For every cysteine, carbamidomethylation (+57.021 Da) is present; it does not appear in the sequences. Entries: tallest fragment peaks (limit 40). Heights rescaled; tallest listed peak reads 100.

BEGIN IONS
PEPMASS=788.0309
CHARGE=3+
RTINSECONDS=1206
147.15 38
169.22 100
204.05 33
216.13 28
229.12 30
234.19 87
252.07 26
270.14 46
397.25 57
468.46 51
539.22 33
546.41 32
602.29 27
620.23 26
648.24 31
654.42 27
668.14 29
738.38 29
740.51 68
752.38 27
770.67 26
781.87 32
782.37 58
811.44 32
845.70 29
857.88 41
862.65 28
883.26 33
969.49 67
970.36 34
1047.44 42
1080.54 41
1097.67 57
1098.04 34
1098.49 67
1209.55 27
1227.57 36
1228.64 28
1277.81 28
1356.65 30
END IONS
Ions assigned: y1 +K 147.15 | y2 +S 234.19 | y3 +Y 397.25 | y4 +A 468.46 | y5 +A 539.22 | y8 +SGG 740.51 | y9 +A 811.44 | y11 +SA 969.49 | y12 +E 1098.49 | y13 +E 1227.57 | y18^2 857.88 | y22^2 1047.44 | y23^2 +T 1097.67 | b2 +PA 169.22 | b3 +T 270.14 | b7 648.24 | y2-H2O 216.13 | y13-H2O 1209.55 | b3-H2O 252.07 | p-H2O^3 782.37 | y11 M+1 970.36 | y13 M+1 1228.64
Peptide matches:
* PATGSAYGSSQKEESAASGGAAYSK - 0.99
PTMs: none
Molecular formula: C98H152N28O40
Matched intensity: 66%
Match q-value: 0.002
Taxon: Mus musculus
Precursor neutral mass: 2361.071 Da
Cleavage: one end was not made by the enzyme
Order not shown by the fragments: P1-A2, G4-Y7, G8-K12, S15-A16, S18-G20

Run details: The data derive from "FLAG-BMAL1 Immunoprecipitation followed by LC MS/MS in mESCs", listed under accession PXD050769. Organism(s): Mus musculus. Experimental condition: strain: embryonic stem cells; material: nuclear extract; genotype: FLAG-BMAL1 expressing; treatment: anti-FLAG immunoprecipitation; extract: anti-FLAG pull-down, on-bead tryptic digest. Digestion of the proteins employed trypsin. Instrument: LTQ Orbitrap, HCD. Low-resolution MS/MS; allow 0.5 m/z on fragment masses.